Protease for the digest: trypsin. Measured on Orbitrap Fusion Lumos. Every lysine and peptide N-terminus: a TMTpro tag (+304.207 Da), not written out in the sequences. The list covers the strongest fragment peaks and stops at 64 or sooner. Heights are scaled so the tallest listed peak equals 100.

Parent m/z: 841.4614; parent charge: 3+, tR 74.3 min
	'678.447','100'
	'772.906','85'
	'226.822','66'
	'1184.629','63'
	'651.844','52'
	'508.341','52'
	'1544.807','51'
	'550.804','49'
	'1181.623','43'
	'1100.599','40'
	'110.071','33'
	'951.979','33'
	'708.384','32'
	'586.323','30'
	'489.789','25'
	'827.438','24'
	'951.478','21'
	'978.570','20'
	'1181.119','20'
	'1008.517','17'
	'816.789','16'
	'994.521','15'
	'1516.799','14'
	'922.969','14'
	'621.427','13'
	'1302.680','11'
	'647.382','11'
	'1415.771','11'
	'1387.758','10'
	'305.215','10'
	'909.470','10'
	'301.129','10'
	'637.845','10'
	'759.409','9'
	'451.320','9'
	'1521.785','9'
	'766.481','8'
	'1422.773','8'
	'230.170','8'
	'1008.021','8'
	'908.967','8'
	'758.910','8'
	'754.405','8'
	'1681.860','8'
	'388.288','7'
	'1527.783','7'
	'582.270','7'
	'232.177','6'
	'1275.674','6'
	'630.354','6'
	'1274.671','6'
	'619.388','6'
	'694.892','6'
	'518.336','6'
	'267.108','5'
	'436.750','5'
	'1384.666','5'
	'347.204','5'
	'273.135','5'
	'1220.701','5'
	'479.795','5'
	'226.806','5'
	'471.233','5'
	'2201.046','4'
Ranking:
- GREPQLDAMLEHYGIKG | 99%
Mods: only the fixed ones | Molecular formula: C99[13C]14H182N26[15N]4O32S | Calculated mass: 2521.3608 Da | Precursor error: +0.6 ppm | Matched intensity: 66% | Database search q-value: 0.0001 | Neutral mass: 2521.362 Da | Order not shown by the fragments: G1-R2, P4-Q5, L6-D7, K16-G17
Labelled peaks:
	'678.447','100' (y4)
	'772.906','85' (b11++)
	'226.822','66' (?)
	'1184.629','63' (?)
	'651.844','52' (b9++)
	'508.341','52' (y2)
	'1544.807','51' (b11)
	'550.804','49' (b7++)
	'1181.623','43' (?)
	'1100.599','40' (b7)
	'110.071','33' (imm H)
	'951.979','33' (b14++ isotope)
	'708.384','32' (b10++)
	'586.323','30' (b8++)
	'489.789','25' (y6++)
	'827.438','24' (?)
	'951.478','21' (b14++)
	'978.570','20' (y6)
	'1181.119','20' (?)
	'1008.517','17' (b15++ isotope)
	'816.789','16' (?)
	'994.521','15' (?)
	'1516.799','14' (?)
	'922.969','14' (b13++)
	'621.427','13' (y3)
	'1302.680','11' (b9)
	'647.382','11' (b3)
	'1415.771','11' (b10)
	'1387.758','10' (?)
	'305.215','10' (intact tag)
	'909.470','10' (?)
	'301.129','10' (internal HY)
	'637.845','10' (?)
	'759.409','9' (?)
	'451.320','9' (?)
	'1521.785','9' (?)
	'766.481','8' (internal YGIK)
	'1422.773','8' (y10)
	'230.170','8' (?)
	'1008.021','8' (b15++)
	'908.967','8' (?)
	'758.910','8' (?)
	'754.405','8' (?)
	'1681.860','8' (b12)
	'388.288','7' (?)
	'1527.783','7' (b11-NH3)
	'582.270','7' (?)
	'232.177','6' (?)
	'1275.674','6' (?)
	'630.354','6' (b3-NH3)
	'1274.671','6' (?)
	'619.388','6' (a3)
	'694.892','6' (?)
	'518.336','6' (b2)
	'267.108','5' (internal EH)
	'436.750','5' (b5++)
	'1384.666','5' (?)
	'347.204','5' (?)
	'273.135','5' (internal HY-CO)
	'1220.701','5' (y8)
	'479.795','5' (?)
	'226.806','5' (?)
	'471.233','5' (internal HYGI)
	'2201.046','4' (?)